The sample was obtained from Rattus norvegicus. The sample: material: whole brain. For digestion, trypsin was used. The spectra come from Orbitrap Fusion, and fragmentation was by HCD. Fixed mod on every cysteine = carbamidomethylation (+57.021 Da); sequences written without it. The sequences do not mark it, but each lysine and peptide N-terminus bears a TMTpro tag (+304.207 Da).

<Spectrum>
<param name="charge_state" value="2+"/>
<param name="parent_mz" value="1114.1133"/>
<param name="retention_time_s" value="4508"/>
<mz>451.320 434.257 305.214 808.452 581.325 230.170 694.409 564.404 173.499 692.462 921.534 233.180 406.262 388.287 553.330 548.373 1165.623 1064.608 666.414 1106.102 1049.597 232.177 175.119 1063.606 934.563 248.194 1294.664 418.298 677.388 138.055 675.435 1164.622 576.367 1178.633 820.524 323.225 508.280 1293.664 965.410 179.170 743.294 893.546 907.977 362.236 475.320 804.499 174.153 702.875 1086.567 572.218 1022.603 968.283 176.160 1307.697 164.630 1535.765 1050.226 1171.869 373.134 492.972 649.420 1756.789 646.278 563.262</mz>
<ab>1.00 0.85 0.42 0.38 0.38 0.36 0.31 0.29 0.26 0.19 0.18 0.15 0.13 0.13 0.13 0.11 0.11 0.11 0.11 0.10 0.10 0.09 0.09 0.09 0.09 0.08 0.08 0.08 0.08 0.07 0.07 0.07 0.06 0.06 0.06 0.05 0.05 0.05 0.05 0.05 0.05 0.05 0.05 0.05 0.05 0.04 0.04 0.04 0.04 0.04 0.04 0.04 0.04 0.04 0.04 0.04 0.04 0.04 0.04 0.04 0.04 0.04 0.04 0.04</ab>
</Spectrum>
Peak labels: y1 +K at 451.320, y2 +L at 564.404, y3 +Q at 692.462, y4 +Q at 820.524, y5 +N at 934.563, y6 +E at 1063.606, y7 +D at 1178.633, b1 +E at 434.257, b2 +F at 581.325, b3 +L at 694.409, b4 +N at 808.452, b5 +L at 921.534, b6 +Q at 1049.597, b7 +D at 1164.622, b8 +E at 1293.664, b10 +NQ at 1535.765, y3-NH3 at 675.435, a1 at 406.262, a2 at 553.330, a3 at 666.414, a5 at 893.546, int QDE at 373.134, whole tag at 305.214, y6 iso1 at 1064.608
Best candidate: EFLNLQDENQQLK (confidence 99%)
Mods: only the fixed ones; Formula: C86[13C]14H161N21[15N]4O31; Calculated monoisotopic mass: 2226.2141 Da; Precursor error: -0.9 ppm; Intensity explained: 64%; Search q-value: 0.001; Protein match: RUN and FYVE domain containing 2 (Rufy2, A0A0G2K4D6); Neutral mass: 2226.212 Da